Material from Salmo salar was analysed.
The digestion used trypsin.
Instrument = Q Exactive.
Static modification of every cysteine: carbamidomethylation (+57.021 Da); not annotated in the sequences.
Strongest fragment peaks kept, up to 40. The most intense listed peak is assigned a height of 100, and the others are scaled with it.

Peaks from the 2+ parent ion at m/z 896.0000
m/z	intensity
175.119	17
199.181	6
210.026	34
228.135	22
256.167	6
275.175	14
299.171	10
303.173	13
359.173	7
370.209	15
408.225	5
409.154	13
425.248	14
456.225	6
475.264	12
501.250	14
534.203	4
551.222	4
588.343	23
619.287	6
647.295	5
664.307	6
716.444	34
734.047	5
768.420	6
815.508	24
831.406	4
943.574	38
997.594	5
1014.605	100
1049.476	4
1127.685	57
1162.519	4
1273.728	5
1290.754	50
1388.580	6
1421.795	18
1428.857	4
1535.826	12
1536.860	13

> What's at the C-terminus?
R = arginine.

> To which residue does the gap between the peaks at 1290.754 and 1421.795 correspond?
Gap 131.041: methionine (M), residue mass 131.040.

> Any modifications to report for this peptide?
No, there is none to report.

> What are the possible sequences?
AALNMYIAQVKLTAQR
Conf.: almost certain
Lower-ranked matches: nothing close

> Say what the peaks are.
175.12 y1
303.17 y2
475.26 y4
588.34 y5
716.44 y6
815.51 y7
943.57 y8
1014.61 y9
1127.69 y10
1290.75 y11
1421.80 y12
1535.83 y13
768.42 y13 2+
256.17 b3
370.21 b4
501.25 b5
664.31 b6
997.59 y9-NH3
1273.73 y11-NH3
647.30 b6-NH3
831.41 b8-NH3
228.14 internal LN
299.17 internal ALN
359.17 internal LNM
409.15 internal NMY

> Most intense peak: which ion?
Assignment for m/z 1014.605: y9, i.e. the last 9 residues (AQVKLTAQR), charge 1+.

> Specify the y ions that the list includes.
y1, y2, y4, y5, y6, y7, y8, y9, y10, y11, y12 and y13.

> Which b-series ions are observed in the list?
b3, b4, b5 and b6.

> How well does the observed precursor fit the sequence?
Compared with the calculated m/z (896.0009), the error amounts to -1.0 ppm.